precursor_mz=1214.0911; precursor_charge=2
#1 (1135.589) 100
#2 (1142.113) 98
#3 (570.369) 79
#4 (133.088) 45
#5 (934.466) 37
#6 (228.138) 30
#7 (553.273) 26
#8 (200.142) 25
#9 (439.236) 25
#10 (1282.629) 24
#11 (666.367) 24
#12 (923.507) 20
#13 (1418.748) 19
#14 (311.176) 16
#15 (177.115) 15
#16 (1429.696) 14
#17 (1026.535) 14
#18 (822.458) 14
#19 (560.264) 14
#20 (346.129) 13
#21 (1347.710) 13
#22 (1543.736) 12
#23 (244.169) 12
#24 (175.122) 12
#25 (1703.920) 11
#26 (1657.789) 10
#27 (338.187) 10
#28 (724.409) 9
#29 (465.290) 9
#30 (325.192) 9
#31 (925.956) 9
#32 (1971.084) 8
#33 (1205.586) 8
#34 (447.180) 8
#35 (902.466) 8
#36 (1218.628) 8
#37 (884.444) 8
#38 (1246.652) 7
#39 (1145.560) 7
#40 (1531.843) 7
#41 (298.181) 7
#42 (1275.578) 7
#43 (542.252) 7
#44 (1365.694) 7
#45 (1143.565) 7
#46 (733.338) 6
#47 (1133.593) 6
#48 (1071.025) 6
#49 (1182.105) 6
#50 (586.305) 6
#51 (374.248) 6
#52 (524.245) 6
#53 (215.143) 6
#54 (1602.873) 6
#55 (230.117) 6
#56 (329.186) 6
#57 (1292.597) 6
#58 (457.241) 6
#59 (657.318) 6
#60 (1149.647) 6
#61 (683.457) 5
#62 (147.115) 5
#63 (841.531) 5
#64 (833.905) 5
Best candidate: ITTEDPLNNFM(ox)PDTGVINTYR
Conf.: 99%
Could also be: none found
Calculated monoisotopic mass: 2426.1424 Da
Error: +10.4 ppm
Bond coverage: 14 of 20
Residues whose order the peaks leave open: I1-T2, T3-D5, P12-D13, G15-V16, I17-N18
Ions assigned: y(10) (1135.589), y(16)^2 (934.466), internal-LN (228.138), internal-LN-CO (200.142), y(3) (439.236), y(11) (1282.629), y(5) (666.367), y(8) (923.507), internal-INT-H2O (311.176), y(12) (1429.696), y(7) (822.458), b(5) (560.264), internal-TED (346.129), y(13) (1543.736), y(1) (175.122), y(14) (1657.789), y(2) (338.187), internal-PLN (325.192), y(16)-NH3^2 (925.956), prec-NH3^2 (1205.586), internal-TTED (447.180), y(16)-CH4SO^2 (902.466), y(11)-CH4SO (1218.628), b(8) (884.444), b(10) (1145.560), b(3)-H2O (298.181), b(11)-NH3 (1275.578), b(5)-H2O (542.252), y(12)-CH4SO (1365.694), internal-PLNNF (586.305), b(2) (215.143), internal-INT (329.186), b(11) (1292.597), b(6) (657.318)

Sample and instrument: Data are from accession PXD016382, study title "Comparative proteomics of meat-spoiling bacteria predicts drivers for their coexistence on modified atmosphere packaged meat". Experimental condition: material: bacterial cells; medium: meat simulation medium; time: exponential growth phase. The peptides come from proteins digested with trypsin. The peptide ions were fragmented by HCD; the mass spectrometer was Q Exactive HF-X.